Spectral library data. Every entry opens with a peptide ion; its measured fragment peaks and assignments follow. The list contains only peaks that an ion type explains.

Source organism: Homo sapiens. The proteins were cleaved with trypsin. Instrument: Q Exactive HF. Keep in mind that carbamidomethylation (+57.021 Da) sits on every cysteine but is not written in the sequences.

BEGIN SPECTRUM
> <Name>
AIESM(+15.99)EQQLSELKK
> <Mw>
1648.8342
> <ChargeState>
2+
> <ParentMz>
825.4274
|m/z|intensidade|atribuição|
|---:|---:|---:|
|1465.7284|181|y12|
|1447.7123|95|y12-H2O|
|1401.7318|198|y12-CH4SO|
|1336.6844|221|y11|
|1272.6882|218|y11-CH4SO|
|1249.6545|99|y10|
|1102.6077|241|y9|
|973.5679|199|y8|
|956.5408|115|y8-NH3|
|845.5143|162|y7|
|733.3676|116|y12^2|
|724.3635|137|y12-H2O^2|
|717.4546|157|y6|
|701.3651|188|y12-CH4SO^2|
|668.8511|223|y11^2|
|636.8513|103|y11-CH4SO^2|
|604.3701|396|y5|
|388.2962|131|y3|
|314.1727|94|b3|
|275.2076|253|y2|
|185.1294|517|b2|
|157.1343|1000|a2|
|147.1132|475|y1|
|130.0874|170|y1-NH3|
|129.1028|848|y1-H2O|
END SPECTRUM
Certainty: 0.99

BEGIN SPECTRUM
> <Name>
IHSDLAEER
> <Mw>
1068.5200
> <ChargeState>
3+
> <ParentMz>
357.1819
|m/z|intensidade|atribuição|
|---:|---:|---:|
|566.2962|147|b5|
|504.2440|226|y4|
|453.2112|397|b4|
|433.2057|443|y3|
|415.1930|112|y3-H2O|
|304.1632|282|y2|
|286.1519|154|y2-H2O|
|251.1513|334|b2|
|175.1198|1000|y1|
|158.0933|243|y1-NH3|
|112.0874|197|Imm-R-NH3|
|110.0718|571|Imm-H|
END SPECTRUM
Certainty: 0.99

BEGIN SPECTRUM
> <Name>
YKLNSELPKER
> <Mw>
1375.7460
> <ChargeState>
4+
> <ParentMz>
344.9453
|m/z|intensidade|atribuição|
|---:|---:|---:|
|642.3947|103|y5|
|529.3114|760|y4|
|486.7585|67|y8^2|
|478.2514|74|y8-NH3^2|
|432.2592|180|y3|
|429.7392|88|y7^2|
|321.7025|99|y5^2|
|304.1635|173|y2|
|265.1594|373|y4^2|
|175.1198|501|y1|
|158.0933|180|y1-NH3|
|136.0764|1000|Imm-Y|
END SPECTRUM
Certainty: 0.99

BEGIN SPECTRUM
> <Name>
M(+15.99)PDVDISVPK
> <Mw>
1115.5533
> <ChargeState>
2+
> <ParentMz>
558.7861
|m/z|intensidade|atribuição|
|---:|---:|---:|
|969.5367|71|y9|
|809.4095|152|b8-CH4SO|
|658.3815|76|y6|
|526.7877|136|precursor-CH4SO^2|
|485.2716|72|y9^2|
|244.1668|1000|y2|
|226.1566|206|y2-H2O|
|181.0978|121|b2-CH4SO|
|147.1134|418|y1|
|130.0870|166|y1-NH3|
|129.1029|553|y1-H2O|
END SPECTRUM
Certainty: 0.99